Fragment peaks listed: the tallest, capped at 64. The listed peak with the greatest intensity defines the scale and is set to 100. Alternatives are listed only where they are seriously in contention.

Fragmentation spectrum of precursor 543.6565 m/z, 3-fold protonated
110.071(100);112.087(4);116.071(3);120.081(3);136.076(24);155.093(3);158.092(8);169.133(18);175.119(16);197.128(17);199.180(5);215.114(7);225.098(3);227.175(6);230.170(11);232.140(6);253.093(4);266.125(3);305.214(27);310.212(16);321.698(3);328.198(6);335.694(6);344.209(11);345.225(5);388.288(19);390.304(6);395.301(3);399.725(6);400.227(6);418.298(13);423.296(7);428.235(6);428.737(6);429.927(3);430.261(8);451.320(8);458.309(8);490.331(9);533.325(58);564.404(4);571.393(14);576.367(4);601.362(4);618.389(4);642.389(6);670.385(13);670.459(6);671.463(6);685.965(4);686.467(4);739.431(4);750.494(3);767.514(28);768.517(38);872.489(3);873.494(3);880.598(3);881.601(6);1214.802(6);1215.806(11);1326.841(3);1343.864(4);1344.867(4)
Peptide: [TMTpro]-IASYYYLK[TMTpro] 90%
Matched intensity: 14% | Bond coverage: 5 of 7 | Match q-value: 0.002 | Source protein: Activating signal cointegrator 1 complex subunit 3 (ASCC3, Q8N3C0) | Neutral mass: 1627.948 Da | Residues whose order the peaks leave open: A2-S3
Assigned peaks:
136.076,Y immonium
305.214,tag ion
390.304,a1
418.298,b1
451.320,y1
564.404,y2
576.367,b3
739.431,b4
Likely also present: [TMTpro]-IDHQGK[TMTpro]LPVLLLGR, charge 4, m/z 542.59; its peaks: y1 175.119, y2 232.140, y3 345.225, y4 458.309, b2 533.325, y5 571.393, b3 670.385, y6 670.459, y7 767.514, y8 880.598

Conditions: The sample originates from Homo sapiens. Digestion: trypsin. Instrument: Orbitrap Exploris 480; fragmentation: HCD.